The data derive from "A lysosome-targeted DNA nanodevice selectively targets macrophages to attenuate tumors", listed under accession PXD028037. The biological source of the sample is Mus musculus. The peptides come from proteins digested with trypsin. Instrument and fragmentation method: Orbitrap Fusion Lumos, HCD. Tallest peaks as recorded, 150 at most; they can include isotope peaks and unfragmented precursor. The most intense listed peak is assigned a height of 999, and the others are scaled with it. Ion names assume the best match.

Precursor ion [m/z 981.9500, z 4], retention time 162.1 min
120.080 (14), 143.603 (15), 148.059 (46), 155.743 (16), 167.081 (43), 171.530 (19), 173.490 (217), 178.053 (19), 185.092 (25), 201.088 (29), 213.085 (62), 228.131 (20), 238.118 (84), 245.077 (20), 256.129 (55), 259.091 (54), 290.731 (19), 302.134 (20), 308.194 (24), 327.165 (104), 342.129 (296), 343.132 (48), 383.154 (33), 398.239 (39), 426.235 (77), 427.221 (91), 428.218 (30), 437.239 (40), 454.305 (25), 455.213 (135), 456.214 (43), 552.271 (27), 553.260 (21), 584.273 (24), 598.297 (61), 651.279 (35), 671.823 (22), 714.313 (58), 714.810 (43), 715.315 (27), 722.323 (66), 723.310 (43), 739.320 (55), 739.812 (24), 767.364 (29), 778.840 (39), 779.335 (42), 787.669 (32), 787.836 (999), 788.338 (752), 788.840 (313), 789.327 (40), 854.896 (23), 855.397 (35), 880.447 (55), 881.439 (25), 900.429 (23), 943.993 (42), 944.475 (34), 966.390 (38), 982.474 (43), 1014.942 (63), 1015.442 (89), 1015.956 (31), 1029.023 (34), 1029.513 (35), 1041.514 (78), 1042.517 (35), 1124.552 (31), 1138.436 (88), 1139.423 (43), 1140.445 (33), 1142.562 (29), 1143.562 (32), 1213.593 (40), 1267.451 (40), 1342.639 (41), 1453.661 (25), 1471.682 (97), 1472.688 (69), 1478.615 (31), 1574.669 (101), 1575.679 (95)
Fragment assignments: 148.059 y1, 651.279 y5, 722.323 y6, 966.390 y8, 1138.436 y10, 739.320 y13++, 1574.669 y14, 787.836 y14++, 1014.942 y18++, 454.305 b5, 1041.514 b10, 1142.562 b11, 1213.593 b12, 1342.639 b13, 1471.682 b14, 259.091 y2-H2O, 778.840 y14-H2O++, 779.335 y14-NH3++, 1124.552 b11-H2O, 1453.661 b14-H2O, 167.081 PS-H2O internal, 185.092 PS internal, 201.088 AE internal, 213.085 PD internal, 238.118 PSA-H2O internal, 245.077 DE internal, 256.129 PSA internal, 302.134 TAE internal, 327.165 PSAA internal, 342.129 PDE internal, 426.235 PSAAV internal, 437.239 EIPP internal, 455.213 PDEI internal, 552.271 PDEIP internal, 343.132 PDE internal isotope, 456.214 PDEI internal isotope, 788.338 y14++ isotope, 788.840 y14++ 2nd isotope, 1015.442 y18++ isotope, 1042.517 b10 isotope, 1143.562 b11 isotope, 1472.688 b14 isotope, 1575.679 y14 isotope
Putative peptide: LGLGIDEDEVTAEEPSAAVPDEIPPLEGDEDASRMEE
Certainty: 0.90
Mods: none | Calculated monoisotopic mass: 3923.7630 Da | Precursor mass error: +2.0 ppm | Explained intensity: 75% | Backbone bonds with an ion: 14 of 36 | Protein match: Heat shock protein HSP 90-beta (Hsp90ab1, P11499) | Residues: 686-722 | Taxon: Mus musculus | Measured neutral mass: 3923.771 Da